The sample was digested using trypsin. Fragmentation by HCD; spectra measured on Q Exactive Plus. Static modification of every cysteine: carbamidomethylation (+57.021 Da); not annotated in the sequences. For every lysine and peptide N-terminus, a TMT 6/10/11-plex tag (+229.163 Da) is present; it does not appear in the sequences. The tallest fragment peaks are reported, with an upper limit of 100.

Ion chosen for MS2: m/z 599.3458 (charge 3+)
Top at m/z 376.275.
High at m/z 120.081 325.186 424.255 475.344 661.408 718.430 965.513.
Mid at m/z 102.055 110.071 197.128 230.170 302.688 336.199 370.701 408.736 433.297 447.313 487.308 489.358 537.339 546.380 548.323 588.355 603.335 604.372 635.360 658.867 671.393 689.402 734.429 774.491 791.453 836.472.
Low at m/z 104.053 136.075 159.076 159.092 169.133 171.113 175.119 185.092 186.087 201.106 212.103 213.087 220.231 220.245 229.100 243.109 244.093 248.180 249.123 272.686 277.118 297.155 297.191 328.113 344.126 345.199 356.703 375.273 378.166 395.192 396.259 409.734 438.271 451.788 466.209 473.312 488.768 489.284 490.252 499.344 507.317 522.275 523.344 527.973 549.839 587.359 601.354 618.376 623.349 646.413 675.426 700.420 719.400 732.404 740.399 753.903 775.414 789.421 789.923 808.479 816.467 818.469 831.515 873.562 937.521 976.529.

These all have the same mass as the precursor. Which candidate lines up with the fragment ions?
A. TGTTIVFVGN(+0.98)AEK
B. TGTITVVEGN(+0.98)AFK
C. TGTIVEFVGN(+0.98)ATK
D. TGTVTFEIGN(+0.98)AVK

Option D, TGTVTFEIGN(+0.98)AVK. Match counts for b and y ions: 2 for A, 3 for B, 2 for C and 11 for D.

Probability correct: 0.99
Fragment annotation: 102.055: immonium E | 120.081: immonium F | 230.170: whole tag | 244.093: internal GN(+0.98)A | 376.275: y1 | 378.166: internal TFE | 475.344: y2 | 489.284: b3 | 546.380: y3 | 588.355: b4 | 661.408: y4 | 671.393: b5-H2O | 689.402: b5 | 718.430: y5 | 808.479: a6 | 831.515: y6 | 836.472: b6 | 937.521: a7 | 965.513: b7